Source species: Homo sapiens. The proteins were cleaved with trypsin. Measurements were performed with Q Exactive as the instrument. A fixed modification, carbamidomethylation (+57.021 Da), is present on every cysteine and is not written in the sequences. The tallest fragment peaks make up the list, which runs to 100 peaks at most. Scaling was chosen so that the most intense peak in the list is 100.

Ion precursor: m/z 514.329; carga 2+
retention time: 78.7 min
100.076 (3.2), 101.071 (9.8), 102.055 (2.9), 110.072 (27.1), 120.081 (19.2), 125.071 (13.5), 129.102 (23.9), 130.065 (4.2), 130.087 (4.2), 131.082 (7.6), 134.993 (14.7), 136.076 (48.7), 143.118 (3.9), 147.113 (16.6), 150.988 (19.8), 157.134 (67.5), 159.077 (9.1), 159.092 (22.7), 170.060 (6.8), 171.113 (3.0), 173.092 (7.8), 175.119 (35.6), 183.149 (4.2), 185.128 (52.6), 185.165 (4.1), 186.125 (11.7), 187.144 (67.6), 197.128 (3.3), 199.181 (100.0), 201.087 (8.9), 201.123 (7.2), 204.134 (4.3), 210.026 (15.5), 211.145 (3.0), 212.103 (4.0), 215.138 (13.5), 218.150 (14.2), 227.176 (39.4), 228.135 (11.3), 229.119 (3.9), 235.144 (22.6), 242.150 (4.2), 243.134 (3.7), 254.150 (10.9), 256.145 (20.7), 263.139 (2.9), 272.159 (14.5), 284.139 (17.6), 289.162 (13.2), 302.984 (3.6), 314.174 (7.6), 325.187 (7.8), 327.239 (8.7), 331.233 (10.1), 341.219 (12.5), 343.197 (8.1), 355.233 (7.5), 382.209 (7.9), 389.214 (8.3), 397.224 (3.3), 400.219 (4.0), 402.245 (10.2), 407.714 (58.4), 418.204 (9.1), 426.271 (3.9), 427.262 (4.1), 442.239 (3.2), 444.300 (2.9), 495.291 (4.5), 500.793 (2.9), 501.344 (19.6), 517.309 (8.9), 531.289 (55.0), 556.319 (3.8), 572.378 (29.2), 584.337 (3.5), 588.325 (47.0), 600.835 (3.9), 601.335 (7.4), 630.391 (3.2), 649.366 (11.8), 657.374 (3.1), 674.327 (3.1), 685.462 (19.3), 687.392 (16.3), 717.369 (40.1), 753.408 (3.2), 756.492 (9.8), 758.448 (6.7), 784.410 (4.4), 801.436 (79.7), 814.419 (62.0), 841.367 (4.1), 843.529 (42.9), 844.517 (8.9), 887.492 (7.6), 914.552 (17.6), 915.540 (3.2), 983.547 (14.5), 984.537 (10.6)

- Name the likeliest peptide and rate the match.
  - LASALAGLIAK - 99%

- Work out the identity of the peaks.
  147.113 is y1 | 218.150 is y2 | 331.233 is y3 | 501.344 is y5 | 572.378 is y6 | 685.462 is y7 | 756.492 is y8 | 843.529 is y9 | 185.128 is b2 | 272.159 is b3 | 343.197 is b4 | 584.337 is b7 | 129.102 is y1-H2O | 130.087 is y1-NH3 | 201.123 is y2-NH3 | 254.150 is b3-H2O | 325.187 is b4-H2O | 157.134 is a2 | 242.150 is internal LAG | 355.233 is internal LAGL
Probably mixed in: ILLAELEQLKGQGK (3+, m/z 513.97): 204.134 is y2 | 227.176 is b2 | 389.214 is y4 | 517.309 is y5 | 630.391 is y6 | 758.448 is y7 | 887.492 is y8